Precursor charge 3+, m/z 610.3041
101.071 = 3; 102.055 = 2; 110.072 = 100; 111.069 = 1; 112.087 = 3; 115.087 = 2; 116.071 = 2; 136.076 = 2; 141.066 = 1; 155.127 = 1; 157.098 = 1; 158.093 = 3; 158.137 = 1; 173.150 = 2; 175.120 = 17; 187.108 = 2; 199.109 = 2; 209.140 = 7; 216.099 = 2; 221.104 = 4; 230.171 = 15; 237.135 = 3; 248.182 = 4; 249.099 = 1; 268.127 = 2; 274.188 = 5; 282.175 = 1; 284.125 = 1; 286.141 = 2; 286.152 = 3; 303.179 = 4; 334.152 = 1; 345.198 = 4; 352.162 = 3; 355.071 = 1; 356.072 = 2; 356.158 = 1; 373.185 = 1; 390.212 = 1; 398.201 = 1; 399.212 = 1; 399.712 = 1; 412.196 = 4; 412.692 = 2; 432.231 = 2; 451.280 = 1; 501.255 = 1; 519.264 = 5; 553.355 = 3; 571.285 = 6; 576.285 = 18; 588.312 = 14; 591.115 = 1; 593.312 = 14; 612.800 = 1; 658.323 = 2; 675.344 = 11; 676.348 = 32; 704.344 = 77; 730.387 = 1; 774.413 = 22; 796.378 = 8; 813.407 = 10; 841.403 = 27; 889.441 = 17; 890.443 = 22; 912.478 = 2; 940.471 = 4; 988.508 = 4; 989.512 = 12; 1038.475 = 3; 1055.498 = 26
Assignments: 110.072 -> imm(H), 704.344 -> b5, 676.348 -> a5, 841.403 -> b6, 1055.498 -> b8, 774.413 -> y7, 576.285 -> b4, 889.441 -> y8, 175.120 -> y1, 230.171 -> whole tag, 588.312 -> y5, 675.344 -> y6, 813.407 -> a6, 209.140 -> HV-CO internal, 571.285 -> y5-NH3, 519.264 -> b3, 988.508 -> y9, 412.196 -> b6-H2O²⁺, 303.179 -> y2, 940.471 -> b7, 345.198 -> b1, 101.071 -> imm(Q), 352.162 -> HVD internal, 1038.475 -> b8-NH3, 112.087 -> imm(R-NH3), 237.135 -> HV internal, 286.152 -> y2-NH3, 158.093 -> y1-NH3, 216.099 -> SQ internal, 912.478 -> a7, 199.109 -> PT internal, 412.692 -> b6-NH3²⁺, 432.231 -> b2, 187.108 -> VS internal, 286.141 -> SPT internal, 658.323 -> y6-NH3, 390.212 -> y3, 373.185 -> y3-NH3, 501.255 -> b3-H2O
Sequences that fit: {"(+229.16)-DSSGQHVDVSPTSQR": 0.99}
PTMs: a TMT 6/10/11-plex tag on the N-terminus; Theoretical neutral mass: 1827.8914 Da; Error: -0.5 ppm; Matched intensity: 82%; Bond coverage: 13 of 14; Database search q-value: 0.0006; Protein: Aconitate hydratase, mitochondrial (ACO2, Q99798); Observed mass: 1827.890 Da

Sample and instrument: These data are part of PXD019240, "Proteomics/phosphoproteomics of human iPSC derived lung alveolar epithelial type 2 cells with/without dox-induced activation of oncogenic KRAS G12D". This sample is of Homo sapiens origin. Experimental condition: strain: iPSC line with NKX2-1 GFP and SFTPC tdTomato reporters; material: iPSC-derived alveolar epithelial type 2 cells; genotype: doxycycline-inducible KRAS G12D in AAVS1; extract: whole proteome; tmt mix: doxycycline vs vehicle. The peptides come from proteins digested with trypsin. Spectra were acquired on Q Exactive HF-X. Fragment m/z values are singly charged equivalents where a charge could be assigned, and as recorded otherwise.